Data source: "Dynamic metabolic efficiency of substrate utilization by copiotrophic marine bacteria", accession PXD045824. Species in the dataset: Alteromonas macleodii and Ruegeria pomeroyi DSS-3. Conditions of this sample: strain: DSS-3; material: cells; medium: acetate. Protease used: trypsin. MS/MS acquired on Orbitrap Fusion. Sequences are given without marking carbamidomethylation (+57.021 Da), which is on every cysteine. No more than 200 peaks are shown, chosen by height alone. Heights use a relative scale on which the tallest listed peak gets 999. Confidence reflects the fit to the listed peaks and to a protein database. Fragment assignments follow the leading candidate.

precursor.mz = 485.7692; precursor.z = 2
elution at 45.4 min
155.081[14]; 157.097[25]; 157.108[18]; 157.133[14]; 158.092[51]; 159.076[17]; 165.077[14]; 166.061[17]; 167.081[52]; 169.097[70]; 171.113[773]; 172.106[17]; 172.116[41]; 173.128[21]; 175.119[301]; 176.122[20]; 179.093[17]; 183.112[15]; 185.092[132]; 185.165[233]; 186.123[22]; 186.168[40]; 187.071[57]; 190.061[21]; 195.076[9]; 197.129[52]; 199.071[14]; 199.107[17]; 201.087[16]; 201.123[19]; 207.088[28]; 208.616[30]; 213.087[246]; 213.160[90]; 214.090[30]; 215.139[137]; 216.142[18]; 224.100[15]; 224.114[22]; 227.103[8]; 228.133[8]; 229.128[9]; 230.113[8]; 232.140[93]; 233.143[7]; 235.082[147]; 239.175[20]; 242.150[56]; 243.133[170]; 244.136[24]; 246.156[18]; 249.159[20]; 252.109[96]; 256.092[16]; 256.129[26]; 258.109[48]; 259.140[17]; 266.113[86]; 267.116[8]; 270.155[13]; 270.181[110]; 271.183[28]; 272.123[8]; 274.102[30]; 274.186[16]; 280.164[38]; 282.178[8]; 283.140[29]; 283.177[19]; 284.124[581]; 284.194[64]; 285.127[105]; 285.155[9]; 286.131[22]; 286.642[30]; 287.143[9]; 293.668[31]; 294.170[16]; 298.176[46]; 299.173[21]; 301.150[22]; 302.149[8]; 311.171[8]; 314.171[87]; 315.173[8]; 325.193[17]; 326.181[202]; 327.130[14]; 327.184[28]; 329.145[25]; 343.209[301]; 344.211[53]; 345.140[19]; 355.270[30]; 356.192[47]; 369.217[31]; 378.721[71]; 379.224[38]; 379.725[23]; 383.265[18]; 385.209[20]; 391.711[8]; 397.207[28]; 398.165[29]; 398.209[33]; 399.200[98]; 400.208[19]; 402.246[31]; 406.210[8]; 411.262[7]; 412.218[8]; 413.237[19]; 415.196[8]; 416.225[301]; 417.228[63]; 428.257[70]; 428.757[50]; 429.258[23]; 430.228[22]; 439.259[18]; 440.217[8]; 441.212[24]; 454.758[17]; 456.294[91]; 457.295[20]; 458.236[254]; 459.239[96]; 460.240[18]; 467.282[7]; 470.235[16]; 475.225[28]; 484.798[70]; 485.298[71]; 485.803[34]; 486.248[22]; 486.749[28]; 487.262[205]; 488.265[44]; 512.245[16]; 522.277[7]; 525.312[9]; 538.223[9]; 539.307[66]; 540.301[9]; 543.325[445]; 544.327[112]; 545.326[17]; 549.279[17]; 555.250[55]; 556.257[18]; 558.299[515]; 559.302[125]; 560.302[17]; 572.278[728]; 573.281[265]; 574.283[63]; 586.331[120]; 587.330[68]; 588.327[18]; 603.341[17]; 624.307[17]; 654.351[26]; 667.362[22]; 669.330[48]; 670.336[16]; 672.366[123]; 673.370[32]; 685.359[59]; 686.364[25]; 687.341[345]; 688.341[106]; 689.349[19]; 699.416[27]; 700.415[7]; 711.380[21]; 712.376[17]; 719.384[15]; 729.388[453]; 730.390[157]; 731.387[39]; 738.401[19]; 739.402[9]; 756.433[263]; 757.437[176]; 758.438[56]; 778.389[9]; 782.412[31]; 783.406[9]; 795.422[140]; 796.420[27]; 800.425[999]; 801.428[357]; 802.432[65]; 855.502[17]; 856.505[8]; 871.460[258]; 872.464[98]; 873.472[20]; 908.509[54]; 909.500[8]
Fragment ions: 175.119 -> y1+, 246.156 -> y2+, 343.209 -> y3+, 456.294 -> y4+, 543.325 -> y5+, 672.366 -> y6+, 729.388 -> y7+, 800.425 -> y8+, 871.460 -> y9+, 171.113 -> b2+, 242.150 -> b3+, 299.173 -> b4+, 157.108 -> y1-H2O+, 158.092 -> y1-NH3+, 229.128 -> y2-NH3+, 326.181 -> y3-NH3+, 525.312 -> y5-H2O+, 654.351 -> y6-H2O+, 711.380 -> y7-H2O+, 356.192 -> y7-H2O++, 782.412 -> y8-H2O+, 391.711 -> y8-H2O++, 256.092 -> internal GES-H2O, 258.109 -> internal AGE, 274.102 -> internal GES, 280.164 -> internal SLP-H2O, 282.178 -> internal LPA, 298.176 -> internal SLP, 329.145 -> internal AAGE, 345.140 -> internal AGES, 172.116 -> b2+ isotope, 176.122 -> y1+ isotope, 327.184 -> y3-NH3+ isotope, 344.211 -> y3+ isotope, 457.295 -> y4+ isotope, 544.327 -> y5+ isotope, 545.326 -> y5+ 2nd isotope, 673.370 -> y6+ isotope, 730.390 -> y7+ isotope, 731.387 -> y7+ 2nd isotope, 801.428 -> y8+ isotope, 802.432 -> y8+ 2nd isotope, 872.464 -> y9+ isotope, 873.472 -> y9+ 2nd isotope
Likeliest peptide: VAAGESLPAR
Est. probability: 0.99
Elemental formula: C41H71N13O14
Calculated mass: 969.5243 Da
Error: -0.5 ppm
Intensity explained: 38%
Protein match: Methylcrotonyl-CoA carboxylase, alpha subunit (mccA, Q5LPR0)
Protein positions: 319-328
Organism: Ruegeria pomeroyi
Neutral mass: 969.524 Da
Order taken from the database: none
Probably mixed in: NHPSLIGAQHQVR (3+), giving 252.109 -> b2+, 274.186 -> y2+, 402.246 -> y3+, 539.307 -> y4+, 549.279 -> b5+, 667.362 -> y5+, 719.384 -> b7+, 738.401 -> y6+, 795.422 -> y7+, 908.509 -> y8+